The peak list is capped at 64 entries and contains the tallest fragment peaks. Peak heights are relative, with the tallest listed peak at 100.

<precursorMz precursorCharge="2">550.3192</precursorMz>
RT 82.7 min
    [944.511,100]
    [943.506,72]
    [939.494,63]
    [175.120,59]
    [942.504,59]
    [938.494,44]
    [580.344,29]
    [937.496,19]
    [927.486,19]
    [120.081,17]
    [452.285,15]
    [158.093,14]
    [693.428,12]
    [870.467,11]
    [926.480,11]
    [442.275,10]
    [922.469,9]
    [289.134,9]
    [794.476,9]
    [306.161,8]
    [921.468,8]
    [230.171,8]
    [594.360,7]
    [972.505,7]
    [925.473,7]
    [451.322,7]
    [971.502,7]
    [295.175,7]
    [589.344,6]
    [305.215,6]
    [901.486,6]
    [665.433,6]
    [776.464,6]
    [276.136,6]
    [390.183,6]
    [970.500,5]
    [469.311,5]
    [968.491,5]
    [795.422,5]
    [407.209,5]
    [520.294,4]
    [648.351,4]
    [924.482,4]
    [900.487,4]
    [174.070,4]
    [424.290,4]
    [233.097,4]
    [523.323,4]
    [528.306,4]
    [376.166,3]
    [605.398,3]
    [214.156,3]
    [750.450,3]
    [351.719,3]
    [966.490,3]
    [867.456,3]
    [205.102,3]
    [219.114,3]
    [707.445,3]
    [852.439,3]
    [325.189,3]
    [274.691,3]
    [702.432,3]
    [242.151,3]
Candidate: (tmtpro)-FAAISMR, probability 45%; alternatively (tmtpro)-AFAISMR, probability 30%
Annotated peaks (first sequence): 175.120 -> y1, 120.081 -> imm. F, 452.285 -> b1, 158.093 -> y1-NH3, 289.134 -> y2-NH3, 794.476 -> b5, 306.161 -> y2, 594.360 -> b3, 305.215 -> cleaved tag, 776.464 -> b5-H2O, 648.351 -> y6, 424.290 -> a1, 523.323 -> b2, 376.166 -> y3-NH3, 707.445 -> b4

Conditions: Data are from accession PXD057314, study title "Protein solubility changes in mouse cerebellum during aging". Material from Mus musculus was analysed. Recorded for this sample: run type: fraction series; material: cerebellum; fraction: 20. Digestion protease: trypsin. Fragmentation: HCD; instrument: Orbitrap Exploris 480.